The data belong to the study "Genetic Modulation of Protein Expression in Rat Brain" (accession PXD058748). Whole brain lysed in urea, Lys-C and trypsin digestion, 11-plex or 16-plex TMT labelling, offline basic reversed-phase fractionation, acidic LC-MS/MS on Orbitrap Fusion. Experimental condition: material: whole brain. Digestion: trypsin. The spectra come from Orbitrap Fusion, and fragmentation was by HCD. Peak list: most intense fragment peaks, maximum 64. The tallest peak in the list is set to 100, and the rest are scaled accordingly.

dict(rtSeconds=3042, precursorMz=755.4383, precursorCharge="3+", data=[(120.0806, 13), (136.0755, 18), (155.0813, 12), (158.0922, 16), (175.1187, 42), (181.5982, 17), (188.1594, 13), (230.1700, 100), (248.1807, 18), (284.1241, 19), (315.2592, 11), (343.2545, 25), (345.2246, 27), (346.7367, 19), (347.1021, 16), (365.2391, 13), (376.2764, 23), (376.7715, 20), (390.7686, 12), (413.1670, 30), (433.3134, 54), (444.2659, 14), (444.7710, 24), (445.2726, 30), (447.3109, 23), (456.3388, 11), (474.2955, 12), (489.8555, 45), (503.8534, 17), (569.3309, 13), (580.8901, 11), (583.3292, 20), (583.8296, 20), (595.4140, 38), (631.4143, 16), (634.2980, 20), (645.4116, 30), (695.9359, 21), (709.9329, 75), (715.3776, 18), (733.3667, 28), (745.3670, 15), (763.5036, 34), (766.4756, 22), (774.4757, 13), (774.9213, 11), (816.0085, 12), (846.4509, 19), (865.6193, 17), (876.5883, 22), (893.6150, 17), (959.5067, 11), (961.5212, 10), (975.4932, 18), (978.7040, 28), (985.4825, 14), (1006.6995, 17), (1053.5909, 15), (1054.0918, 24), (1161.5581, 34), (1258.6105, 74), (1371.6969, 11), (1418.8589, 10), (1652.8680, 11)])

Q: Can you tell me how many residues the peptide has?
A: Length: 18 residues.

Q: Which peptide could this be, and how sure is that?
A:
#1 (+229.16)-ILRPALLPGEEIVC(+57.02)EGLR - 99%

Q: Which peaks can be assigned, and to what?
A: 155.0813 is int(PG); 158.0922 is y(1)-NH3+; 175.1187 is y(1)+; 230.1700 is intact tag; 284.1241 is int(PGE); 315.2592 is a(1)+; 343.2545 is b(1)+; 345.2246 is y(3)+; 346.7367 is b(4)-NH3++; 347.1021 is int(C(+57.02)EG); 390.7686 is b(5)++; 413.1670 is int(PGEE); 447.3109 is b(6)++; 456.3388 is b(2)+; 503.8534 is b(7)++; 580.8901 is b(9)++; 595.4140 is b(3)-NH3+; 634.2980 is y(5)+; 645.4116 is b(10)++; 709.9329 is b(11)++; 733.3667 is y(6)+; 763.5036 is b(5)-NH3+; 766.4756 is b(12)++; 816.0085 is b(13)++; 846.4509 is y(7)+; 865.6193 is a(6)+; 876.5883 is b(6)-NH3+; 893.6150 is b(6)+; 975.4932 is y(8)+; 978.7040 is a(7)+; 1006.6995 is b(7)+; 1161.5581 is y(10)+; 1258.6105 is y(11)+; 1371.6969 is y(12)+; 1418.8589 is b(11)+; 1652.8680 is y(15)+

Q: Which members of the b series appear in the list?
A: b1, b2, b5, b6, b7, b9, b10, b11, b12 and b13.